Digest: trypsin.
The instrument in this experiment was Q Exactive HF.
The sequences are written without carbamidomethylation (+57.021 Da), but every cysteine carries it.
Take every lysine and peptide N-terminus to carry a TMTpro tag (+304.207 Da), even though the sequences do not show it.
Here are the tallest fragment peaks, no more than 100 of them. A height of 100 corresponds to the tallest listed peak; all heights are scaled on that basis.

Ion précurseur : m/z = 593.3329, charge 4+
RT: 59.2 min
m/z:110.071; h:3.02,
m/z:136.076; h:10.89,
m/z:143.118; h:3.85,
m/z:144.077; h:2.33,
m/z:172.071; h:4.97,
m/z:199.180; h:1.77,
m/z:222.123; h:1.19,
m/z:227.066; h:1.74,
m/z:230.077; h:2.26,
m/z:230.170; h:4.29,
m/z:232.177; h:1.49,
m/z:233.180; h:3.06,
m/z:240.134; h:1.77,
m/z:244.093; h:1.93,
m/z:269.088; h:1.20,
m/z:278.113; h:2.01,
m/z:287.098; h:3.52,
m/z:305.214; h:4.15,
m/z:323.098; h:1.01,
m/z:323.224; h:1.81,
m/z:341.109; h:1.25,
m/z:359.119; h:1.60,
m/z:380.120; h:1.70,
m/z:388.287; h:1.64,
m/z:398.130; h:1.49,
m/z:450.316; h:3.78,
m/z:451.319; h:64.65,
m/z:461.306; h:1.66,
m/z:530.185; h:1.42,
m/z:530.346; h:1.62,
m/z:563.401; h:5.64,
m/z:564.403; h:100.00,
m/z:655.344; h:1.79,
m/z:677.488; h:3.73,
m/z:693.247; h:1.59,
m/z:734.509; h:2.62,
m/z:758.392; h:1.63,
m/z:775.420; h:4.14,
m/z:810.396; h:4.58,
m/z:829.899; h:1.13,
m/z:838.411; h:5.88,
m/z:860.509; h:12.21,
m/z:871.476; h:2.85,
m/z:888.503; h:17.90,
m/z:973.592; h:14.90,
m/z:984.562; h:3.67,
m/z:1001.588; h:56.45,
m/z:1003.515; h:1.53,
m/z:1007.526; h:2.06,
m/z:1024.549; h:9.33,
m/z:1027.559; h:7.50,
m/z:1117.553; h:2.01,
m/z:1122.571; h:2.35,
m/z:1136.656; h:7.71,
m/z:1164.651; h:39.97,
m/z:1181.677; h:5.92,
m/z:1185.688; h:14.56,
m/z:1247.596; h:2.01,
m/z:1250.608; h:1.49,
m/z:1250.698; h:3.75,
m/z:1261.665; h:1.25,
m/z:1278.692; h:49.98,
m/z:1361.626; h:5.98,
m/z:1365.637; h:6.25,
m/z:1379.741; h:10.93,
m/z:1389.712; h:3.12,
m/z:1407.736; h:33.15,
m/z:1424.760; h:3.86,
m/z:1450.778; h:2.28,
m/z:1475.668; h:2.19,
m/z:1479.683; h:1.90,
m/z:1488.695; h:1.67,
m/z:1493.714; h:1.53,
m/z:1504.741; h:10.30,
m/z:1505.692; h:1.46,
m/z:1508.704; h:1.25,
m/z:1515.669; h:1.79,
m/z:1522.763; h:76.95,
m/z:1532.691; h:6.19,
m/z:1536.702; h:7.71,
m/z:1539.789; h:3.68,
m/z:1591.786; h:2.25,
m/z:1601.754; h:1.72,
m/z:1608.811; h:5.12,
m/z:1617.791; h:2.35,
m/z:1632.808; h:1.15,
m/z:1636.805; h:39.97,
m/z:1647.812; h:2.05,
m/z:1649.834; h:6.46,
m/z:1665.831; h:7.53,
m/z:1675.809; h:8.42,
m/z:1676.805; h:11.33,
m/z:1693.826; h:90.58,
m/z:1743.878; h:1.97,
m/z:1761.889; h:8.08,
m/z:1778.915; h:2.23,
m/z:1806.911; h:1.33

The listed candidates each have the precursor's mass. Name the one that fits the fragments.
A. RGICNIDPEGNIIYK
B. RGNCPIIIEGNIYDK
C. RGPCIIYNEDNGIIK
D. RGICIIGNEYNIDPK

Answer: C
Count of matched b and y ions: 1 for A, 1 for B, 14 for C and 1 for D.

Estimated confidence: very high
Identified fragments: immonium Y at 136.076 | internal-NG-CO at 144.077 | internal-NG at 172.071 | internal-DN at 230.077 | internal-NE at 244.093 | internal-YN at 278.113 | internal-DNG at 287.098 | tag ion at 305.214 | internal-NED-H2O at 341.109 | internal-NED at 359.119 | y1+ at 451.319 | y2+ at 564.403 | y3+ at 677.488 | y4+ at 734.509 | b4-NH3+ at 758.392 | b4+ at 775.420 | b11-NH3++ at 810.396 | b12-H2O++ at 838.411 | a5+ at 860.509 | b5-NH3+ at 871.476 | b5+ at 888.503 | a6+ at 973.592 | b6-NH3+ at 984.562 | b6+ at 1001.588 | a7+ at 1136.656 | b7+ at 1164.651 | a8+ at 1250.698 | b8-NH3+ at 1261.665 | b8+ at 1278.692 | a9+ at 1379.741 | b9+ at 1407.736 | b10-H2O+ at 1504.741 | b10+ at 1522.763 | a11+ at 1608.811 | b11+ at 1636.805 | a12+ at 1665.831 | b12-H2O+ at 1675.809 | b12-NH3+ at 1676.805 | b12+ at 1693.826 | a13+ at 1778.915 | b13+ at 1806.911